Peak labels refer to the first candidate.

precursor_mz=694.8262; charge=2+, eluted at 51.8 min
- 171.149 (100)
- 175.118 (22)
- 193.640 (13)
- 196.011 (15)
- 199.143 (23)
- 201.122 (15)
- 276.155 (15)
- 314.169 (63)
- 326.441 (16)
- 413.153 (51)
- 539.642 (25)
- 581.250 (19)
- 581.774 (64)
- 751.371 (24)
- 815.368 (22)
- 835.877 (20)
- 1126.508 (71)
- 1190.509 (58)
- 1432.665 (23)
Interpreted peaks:
- 276.155: y2
- 581.250: y5
- 815.368: y7
- 1190.509: y10
- 199.143: b2
- 314.169: b3
- 1126.508: y10-CH4SO
- 171.149: a2
Peptide matches:
  VVDLM[Oxidation]AYM[Oxidation]ASKE (90%)
Elemental formula: C59H97N13O21S2 | Precursor mass error: +1.1 ppm | Share of listed intensity explained: 56% | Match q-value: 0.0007 | Precursor neutral mass: 1387.638 Da

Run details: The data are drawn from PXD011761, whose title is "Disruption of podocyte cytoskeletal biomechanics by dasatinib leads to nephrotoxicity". The specimen is from Mus musculus. Sample conditions: strain: conditionally immortalized mouse podocyte line; material: differentiated podocytes (cultured cells); treatment: dasatinib; dose: 2 µM; time: 1 h treatment; extract: phosphotyrosine immunoprecipitation, in-gel trypsin digest. The protease used was trypsin. What were the spectra measured on? Q Exactive.